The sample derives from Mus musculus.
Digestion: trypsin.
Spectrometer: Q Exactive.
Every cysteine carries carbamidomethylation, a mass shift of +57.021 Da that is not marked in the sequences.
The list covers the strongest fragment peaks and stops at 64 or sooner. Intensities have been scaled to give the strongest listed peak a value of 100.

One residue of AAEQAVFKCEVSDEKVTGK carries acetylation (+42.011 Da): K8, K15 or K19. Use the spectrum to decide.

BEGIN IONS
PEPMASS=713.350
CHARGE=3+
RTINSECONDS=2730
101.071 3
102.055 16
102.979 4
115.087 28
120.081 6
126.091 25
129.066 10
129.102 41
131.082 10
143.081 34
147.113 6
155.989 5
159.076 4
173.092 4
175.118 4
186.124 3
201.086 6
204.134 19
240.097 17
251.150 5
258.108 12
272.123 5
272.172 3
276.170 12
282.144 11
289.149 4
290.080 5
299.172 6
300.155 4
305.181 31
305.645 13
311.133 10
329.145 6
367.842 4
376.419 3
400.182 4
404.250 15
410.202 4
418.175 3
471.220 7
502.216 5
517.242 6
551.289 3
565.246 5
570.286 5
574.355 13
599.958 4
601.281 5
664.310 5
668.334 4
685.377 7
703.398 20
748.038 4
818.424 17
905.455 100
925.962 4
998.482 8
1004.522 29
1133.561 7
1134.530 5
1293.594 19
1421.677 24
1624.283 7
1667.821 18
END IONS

y(2) at 204.134, y(3) at 305.181 and y(4) at 404.250 can be matched with the modification on K15, but not with it on K19. What is seen for y(6) at 703.398, y(8) at 905.455 and y(9) at 1004.522 fits K15 and does not fit K8. The modification is on K15: AAEQAVFKCEVSDEK[Acetyl]VTGK.

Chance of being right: 0.99
Peaks accounted for:
- y(8), 905.455
- y(1)-H2O, 129.102
- b(2), 143.081
- y(3), 305.181
- y(9), 1004.522
- a(2), 115.087
- imm. K(ac)-NH3, 126.091
- y(12), 1421.677
- y(6), 703.398
- y(11), 1293.594
- y(2), 204.134
- y(14), 1667.821
- y(7), 818.424
- internal EQ-H2O, 240.097
- imm. E, 102.055
- y(4), 404.250
- y(5), 574.355
- internal FK, 276.170
- internal EQ, 258.108
- internal EK[Acetyl]-H2O, 282.144
- internal AEQ-H2O, 311.133
- internal TG-CO, 131.082
- y(17) 2+, 998.482
- b(5), 471.220
- y(10), 1133.561
- y(1), 147.113
- internal AEQ, 329.145
- internal KCEV, 517.242
- imm. F, 120.081
- internal AE, 201.086
- internal QAV, 299.172
- b(10), 1134.530
- internal SDEK[Acetyl], 502.216
- b(6), 570.286
- internal FKCE, 565.246
- b(3), 272.123
- internal CE, 290.080
- internal EK[Acetyl], 300.155
- b(4), 400.182
- internal TG, 159.076
- internal AE-CO, 173.092
- internal KCE, 418.175
- imm. Q, 101.071
- y(2)-H2O, 186.124